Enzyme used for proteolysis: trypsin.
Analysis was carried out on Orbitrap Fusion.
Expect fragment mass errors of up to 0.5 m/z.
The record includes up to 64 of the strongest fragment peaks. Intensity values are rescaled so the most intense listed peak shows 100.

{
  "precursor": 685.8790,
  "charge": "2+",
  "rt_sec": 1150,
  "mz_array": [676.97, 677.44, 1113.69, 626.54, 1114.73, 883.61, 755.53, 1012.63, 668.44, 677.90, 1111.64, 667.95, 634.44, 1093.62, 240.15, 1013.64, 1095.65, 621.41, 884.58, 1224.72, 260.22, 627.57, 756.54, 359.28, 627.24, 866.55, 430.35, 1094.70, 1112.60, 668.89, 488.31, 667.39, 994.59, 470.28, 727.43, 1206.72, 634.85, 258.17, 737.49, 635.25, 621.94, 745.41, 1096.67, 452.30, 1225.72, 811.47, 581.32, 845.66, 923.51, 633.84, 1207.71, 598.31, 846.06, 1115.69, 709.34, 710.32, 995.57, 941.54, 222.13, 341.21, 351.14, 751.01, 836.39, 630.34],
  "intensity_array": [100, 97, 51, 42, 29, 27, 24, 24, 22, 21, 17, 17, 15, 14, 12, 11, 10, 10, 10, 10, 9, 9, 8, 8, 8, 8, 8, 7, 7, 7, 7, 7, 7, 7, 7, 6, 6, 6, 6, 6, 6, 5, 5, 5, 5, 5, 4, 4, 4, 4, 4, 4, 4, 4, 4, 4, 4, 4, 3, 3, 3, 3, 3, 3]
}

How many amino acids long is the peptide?
It contains 12 residues.

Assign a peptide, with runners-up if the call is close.
EKTEQEPVAVLK (99%)

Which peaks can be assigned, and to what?
240.15 = b2-H2O+; 258.17 = b2+; 260.22 = y2+; 341.21 = b3-H2O+; 359.28 = b3+ or y3+; 430.35 = y4+; 470.28 = b4-H2O+; 488.31 = b4+; 598.31 = b5-H2O+; 621.41 = y11++; 626.54 = y6+; 676.97 = precursor-H2O++; 727.43 = b6-H2O+; 737.49 = y7-H2O+; 745.41 = b6+; 755.53 = y7+; 756.54 = y7+ 13C; 866.55 = y8-NH3+; 883.61 = y8+; 884.58 = y8+ 13C; 923.51 = b8-H2O+; 941.54 = b8+; 1012.63 = y9+; 1013.64 = y9+ 13C; 1093.62 = b10-H2O+; 1095.65 = y10-H2O+; 1111.64 = b10+; 1112.60 = b10+ 13C; 1113.69 = y10+; 1114.73 = y10+ 13C; 1206.72 = b11-H2O+; 1224.72 = b11+; 1225.72 = b11+ 13C